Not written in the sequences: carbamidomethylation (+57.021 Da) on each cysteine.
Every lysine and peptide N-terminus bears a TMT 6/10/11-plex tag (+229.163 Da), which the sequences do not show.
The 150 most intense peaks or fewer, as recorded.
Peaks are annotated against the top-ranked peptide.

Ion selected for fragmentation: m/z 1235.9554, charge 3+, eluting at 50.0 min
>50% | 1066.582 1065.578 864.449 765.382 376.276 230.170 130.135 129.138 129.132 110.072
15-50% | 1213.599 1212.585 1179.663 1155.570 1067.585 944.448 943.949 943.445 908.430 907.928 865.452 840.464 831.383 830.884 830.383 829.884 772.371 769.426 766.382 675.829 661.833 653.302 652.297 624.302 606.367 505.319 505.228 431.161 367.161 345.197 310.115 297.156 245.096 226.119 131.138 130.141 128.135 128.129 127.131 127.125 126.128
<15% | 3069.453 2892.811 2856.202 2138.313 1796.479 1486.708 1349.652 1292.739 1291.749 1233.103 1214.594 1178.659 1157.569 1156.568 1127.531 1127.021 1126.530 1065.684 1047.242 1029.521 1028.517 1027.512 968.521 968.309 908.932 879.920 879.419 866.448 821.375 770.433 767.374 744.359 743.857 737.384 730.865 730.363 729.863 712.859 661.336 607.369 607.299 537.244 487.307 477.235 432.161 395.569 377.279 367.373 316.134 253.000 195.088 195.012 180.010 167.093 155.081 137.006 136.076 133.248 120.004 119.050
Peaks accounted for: {"110.072": "imm(H)", "126.128": "reporter ion", "127.125": "reporter ion", "127.131": "reporter ion", "128.129": "reporter ion", "128.135": "reporter ion", "129.132": "reporter ion", "129.138": "reporter ion", "130.135": "reporter ion", "130.141": "reporter ion", "131.138": "reporter ion", "136.076": "imm(Y)", "155.081": "internal PG", "167.093": "internal GH-CO", "195.088": "internal GH", "226.119": "internal GAP", "230.170": "whole tag", "245.096": "internal PM[Oxidation]", "297.156": "internal PGAA", "310.115": "internal HGD", "316.134": "internal APM[Oxidation]", "345.197": "b1+", "376.276": "y1+", "377.279": "y1+ M+1", "431.161": "internal PM[Oxidation]AD", "432.161": "internal PM[Oxidation]AD M+1", "477.235": "a2+", "487.307": "y2-H2O+", "505.228": "b2+", "505.319": "y2+", "606.367": "y3+", "607.369": "y3+ M+1", "624.302": "a3+", "652.297": "b3+", "653.302": "b3+ M+1", "737.384": "a4+", "743.857": "b10++", "744.359": "b10++ M+1", "765.382": "b4+", "766.382": "b4+ M+1", "769.426": "y4+", "770.433": "y4+ M+1", "772.371": "b11++", "821.375": "b12-NH3++", "829.884": "b12++", "830.383": "b12++ M+1", "830.884": "b12++ M+2", "831.383": "b12++ M+3", "840.464": "y5+", "864.449": "b5+", "865.452": "b5+ M+1", "866.448": "b5+ M+2", "879.419": "b13++", "879.920": "b13++ M+1", "907.928": "b14++", "908.430": "b14++ M+1", "908.932": "b14++ M+2", "943.445": "b15++", "943.949": "b15++ M+1", "944.448": "b15++ M+2", "968.521": "y7+", "1027.512": "b6+", "1028.517": "b6+ M+1", "1029.521": "b6+ M+2", "1065.578": "y8+", "1066.582": "y8+ M+1", "1067.585": "y8+ M+2", "1155.570": "b7+", "1156.568": "b7+ M+1", "1157.569": "b7+ M+2", "1178.659": "y9+", "1212.585": "b8+", "1291.749": "y10+", "1349.652": "b9+", "1486.708": "b10+"}
Assignment: DCFIVYQGHHGDVGAPM[Oxidation]ADVILPGAAYTEK
Confidence in the match: secure, 99%
Not ruled out: none found
Calculated monoisotopic mass: 3704.8373 Da
Error: +1.9 ppm
Taxon: Mus musculus

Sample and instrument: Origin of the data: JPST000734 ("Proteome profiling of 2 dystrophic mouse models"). Organism of origin: Mus musculus. Peptides were generated by digestion with trypsin. The measurements used Q Exactive as the mass spectrometer and HCD for fragmentation.